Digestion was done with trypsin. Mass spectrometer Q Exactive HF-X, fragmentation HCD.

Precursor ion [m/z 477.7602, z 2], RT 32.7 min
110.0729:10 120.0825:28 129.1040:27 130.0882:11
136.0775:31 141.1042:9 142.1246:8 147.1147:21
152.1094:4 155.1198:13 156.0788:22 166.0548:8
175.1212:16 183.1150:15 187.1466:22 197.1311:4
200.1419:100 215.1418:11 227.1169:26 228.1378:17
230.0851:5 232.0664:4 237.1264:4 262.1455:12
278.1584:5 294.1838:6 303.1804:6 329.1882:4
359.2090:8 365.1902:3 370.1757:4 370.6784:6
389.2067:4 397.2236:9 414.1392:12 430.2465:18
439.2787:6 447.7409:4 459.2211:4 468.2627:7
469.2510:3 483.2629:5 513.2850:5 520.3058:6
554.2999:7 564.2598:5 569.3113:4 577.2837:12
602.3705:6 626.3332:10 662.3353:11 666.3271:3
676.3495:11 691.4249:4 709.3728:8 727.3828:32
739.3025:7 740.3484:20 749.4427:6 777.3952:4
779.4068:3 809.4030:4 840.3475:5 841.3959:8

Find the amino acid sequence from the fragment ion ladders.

Precursor m/z = 477.7602, charge = 2+, neutral mass = 953.506 Da.

y ions, from the C-terminus, starting at water plus a proton (19.018):
y1 156.0788: +137.0610 = H
y2 227.1169: +71.0381 = A
y4 397.2236: +170.1067 = a gap (could be A + V, or G + L/I, in either order)
y5 468.2627: +71.0391 = A
y6 569.3113: +101.0486 = T
y7 626.3332: +57.0219 = G
y8 727.3828: +101.0496 = T
Remaining mass between the last y ion and MH+: 227.13 = a gap (could be A + R, or L/I + N, or Q + V, in either order)

b series, read from the N-terminus, beginning at a proton (1.007):
b2 228.1378: +227.1305 = a gap (could be A + R, or L/I + N, or Q + V, in either order)
b3 329.1882: +101.0504 = T

What the steps support is [227.1305]TGTA[170.1067]AH; they leave the rest open.

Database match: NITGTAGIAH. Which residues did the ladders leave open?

- NI: calculated 227.127, observed 227.1305
- GI: calculated 170.106, observed 170.1067
Peptide mass: 953.493 Da (calculated).

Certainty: high, 99%
Labelled peaks:
ion	m/z
H immonium	110.0729
y1	156.0788
a2	200.1419
y2	227.1169
b2	228.1378
b3	329.1882
y4	397.2236
y5	468.2627
precursor-NH3^2	469.2510
y6	569.3113
y7	626.3332
y8-H2O	709.3728
y8	727.3828